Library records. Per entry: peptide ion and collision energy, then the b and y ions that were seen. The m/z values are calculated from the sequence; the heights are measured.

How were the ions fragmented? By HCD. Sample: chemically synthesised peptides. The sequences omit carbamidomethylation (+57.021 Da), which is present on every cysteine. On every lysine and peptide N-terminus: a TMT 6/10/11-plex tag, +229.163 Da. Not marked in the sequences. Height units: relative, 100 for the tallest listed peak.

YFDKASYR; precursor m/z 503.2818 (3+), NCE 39
175.119 100 y1
338.182 7 y2
393.234 20 b1
425.214 9 y3
427.258 88 y5²⁺
484.772 10 y6²⁺
496.251 10 y4
506.797 51 b4²⁺
540.302 12 b2
542.316 41 b5²⁺
558.306 28 y7²⁺
585.832 55 b6²⁺
655.329 51 b3
667.363 46 b7²⁺
968.536 5 y6

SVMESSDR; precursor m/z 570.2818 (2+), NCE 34
175.119 100 y1
290.146 3 y2
317.202 19 b1
377.178 3 y3
416.271 19 b2
464.210 33 y4
547.311 20 b3
593.253 5 y5
676.354 42 b4
724.293 10 y6
763.386 13 b5
823.361 10 y7
850.418 8 b6
965.445 50 b7

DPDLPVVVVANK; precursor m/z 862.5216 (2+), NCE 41
345.197 71 b1
376.276 16 y1
442.250 3 b2
490.319 16 y2
557.277 100 b3
561.356 23 y3
660.424 16 y4
670.361 26 b4
759.493 11 y5
767.414 7 b5
858.561 6 y6
866.482 13 b6
957.629 1 y7
965.551 10 b7
1054.682 7 y8
1064.619 4 b8
1163.687 1 b9
1167.766 1 y9
1379.846 1 y11